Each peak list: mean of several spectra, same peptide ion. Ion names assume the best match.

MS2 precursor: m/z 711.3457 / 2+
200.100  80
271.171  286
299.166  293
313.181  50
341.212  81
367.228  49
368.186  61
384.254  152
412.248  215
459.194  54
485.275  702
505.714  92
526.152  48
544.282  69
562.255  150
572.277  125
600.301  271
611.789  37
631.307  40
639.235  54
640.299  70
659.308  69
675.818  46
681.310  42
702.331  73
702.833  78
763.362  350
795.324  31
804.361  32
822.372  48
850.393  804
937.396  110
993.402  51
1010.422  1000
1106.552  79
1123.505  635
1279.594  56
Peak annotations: 485.275: y4; 600.301: y5; 763.362: y6; 850.393: y7; 1010.422: y8; 505.714: y8++; 1123.505: y9; 562.255: y9++; 611.789: y10++; 1279.594: y11; 640.299: y11++; 675.818: y12++; 200.100: b3; 299.166: b4; 412.248: b5; 572.277: b6; 659.308: b7; 822.372: b8; 937.396: b9; 993.402: y8-NH3; 804.361: b8-H2O; 271.171: a4; 384.254: a5; 544.282: a6; 631.307: a7; 702.331: p-H2O++; 341.212: int(AGVL); 526.152: int(C[+57.0215]SYD); 702.833: p-H2O++ iso1
Top hit: AAGVLC[+57.0215]SYDPNVR (prob. 99%)
Modifications: carbamidomethylation on C6; Intensity explained: 94%; Order not fixed by the main ion series: P10-R13

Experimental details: Source species: Zea mays. Peptide fragmentation: CID.